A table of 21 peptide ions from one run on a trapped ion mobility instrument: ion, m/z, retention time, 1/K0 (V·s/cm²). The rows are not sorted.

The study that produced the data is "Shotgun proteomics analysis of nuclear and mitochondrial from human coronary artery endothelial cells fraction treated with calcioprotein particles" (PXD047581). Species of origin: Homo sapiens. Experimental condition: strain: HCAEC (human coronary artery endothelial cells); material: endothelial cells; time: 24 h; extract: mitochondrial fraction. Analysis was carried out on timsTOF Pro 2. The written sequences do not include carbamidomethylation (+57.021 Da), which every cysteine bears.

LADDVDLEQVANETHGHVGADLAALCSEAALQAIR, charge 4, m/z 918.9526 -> 1/K0 0.955, RT 46.8 min
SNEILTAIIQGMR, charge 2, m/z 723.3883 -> 1/K0 1.003, RT 48.0 min
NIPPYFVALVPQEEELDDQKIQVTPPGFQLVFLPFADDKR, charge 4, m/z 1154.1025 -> 1/K0 1.147, RT 53.1 min
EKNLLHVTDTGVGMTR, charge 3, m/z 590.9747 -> 1/K0 0.805, RT 20.5 min
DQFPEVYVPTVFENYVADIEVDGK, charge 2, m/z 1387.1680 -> 1/K0 1.370, RT 53.1 min
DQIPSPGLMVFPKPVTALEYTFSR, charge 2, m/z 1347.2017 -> 1/K0 1.392, RT 51.2 min
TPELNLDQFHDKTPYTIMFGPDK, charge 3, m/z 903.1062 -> 1/K0 1.044, RT 43.3 min
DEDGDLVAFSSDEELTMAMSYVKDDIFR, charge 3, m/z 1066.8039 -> 1/K0 1.078, RT 53.2 min
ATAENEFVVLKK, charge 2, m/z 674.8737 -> 1/K0 0.975, RT 19.2 min
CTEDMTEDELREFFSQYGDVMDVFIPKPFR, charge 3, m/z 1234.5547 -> 1/K0 1.312, RT 53.6 min
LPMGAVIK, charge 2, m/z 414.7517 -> 1/K0 0.768, RT 21.9 min
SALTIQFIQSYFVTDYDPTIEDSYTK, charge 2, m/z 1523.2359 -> 1/K0 1.453, RT 52.0 min
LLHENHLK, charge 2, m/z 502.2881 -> 1/K0 0.847, RT 7.2 min
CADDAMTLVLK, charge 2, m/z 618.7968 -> 1/K0 0.909, RT 31.8 min
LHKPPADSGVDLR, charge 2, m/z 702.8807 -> 1/K0 0.971, RT 10.3 min
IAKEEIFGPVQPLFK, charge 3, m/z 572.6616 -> 1/K0 0.784, RT 39.8 min
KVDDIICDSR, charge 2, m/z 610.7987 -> 1/K0 0.919, RT 13.2 min
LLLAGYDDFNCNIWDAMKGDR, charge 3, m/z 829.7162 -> 1/K0 0.936, RT 48.2 min
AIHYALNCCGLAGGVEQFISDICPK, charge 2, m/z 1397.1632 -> 1/K0 1.392, RT 50.1 min
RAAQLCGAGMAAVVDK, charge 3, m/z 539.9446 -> 1/K0 0.852, RT 19.0 min
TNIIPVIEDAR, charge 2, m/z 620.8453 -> 1/K0 0.909, RT 33.5 min